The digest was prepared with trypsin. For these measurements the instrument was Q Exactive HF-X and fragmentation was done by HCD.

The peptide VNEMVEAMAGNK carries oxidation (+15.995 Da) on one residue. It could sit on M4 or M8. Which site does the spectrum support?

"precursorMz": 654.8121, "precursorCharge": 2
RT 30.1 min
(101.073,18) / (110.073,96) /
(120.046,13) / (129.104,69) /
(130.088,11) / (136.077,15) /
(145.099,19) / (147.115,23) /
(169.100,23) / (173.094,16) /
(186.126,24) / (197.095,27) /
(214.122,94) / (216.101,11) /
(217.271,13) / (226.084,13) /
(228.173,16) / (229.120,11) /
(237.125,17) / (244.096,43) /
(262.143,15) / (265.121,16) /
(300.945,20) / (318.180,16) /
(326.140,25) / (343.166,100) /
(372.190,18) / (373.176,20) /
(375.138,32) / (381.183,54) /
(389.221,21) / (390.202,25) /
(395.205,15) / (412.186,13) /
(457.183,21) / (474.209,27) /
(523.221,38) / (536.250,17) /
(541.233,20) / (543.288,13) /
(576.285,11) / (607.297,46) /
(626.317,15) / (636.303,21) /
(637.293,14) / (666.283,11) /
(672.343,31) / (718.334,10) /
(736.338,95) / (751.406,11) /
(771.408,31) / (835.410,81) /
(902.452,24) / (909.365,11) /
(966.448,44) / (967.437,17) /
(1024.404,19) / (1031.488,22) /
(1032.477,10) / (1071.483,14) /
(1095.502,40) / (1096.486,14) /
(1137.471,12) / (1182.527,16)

Evidence: y_6 at 607.297, y_7 at 736.338 and y_8 at 835.410. Fits M8. Does not fit M4. It sits on M8: VNEMVEAM[Oxidation]AGNK.

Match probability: 99%
Matched peaks: y_1-H2O 129.104; y_1-NH3 130.088; y_1 147.115; a_2 186.126; b_2-NH3 197.095; b_2 214.122; int. NE-CO 216.101; int. NE-H2O 226.084; int. VE 229.120; int. NE 244.096; y_3 318.180; b_3-NH3 326.140; b_3 343.166; y_4-NH3 372.190; int. NEM 375.138; y_4 389.221; b_4-NH3 457.183; b_4 474.209; y_5 536.250; y_6 607.297; y_7-CH4SO 672.343; y_7-H2O 718.334; y_7 736.338; y_8-CH4SO 771.408; y_8 835.410; y_9-CH4SO 902.452; y_9 966.448; y_10 1095.502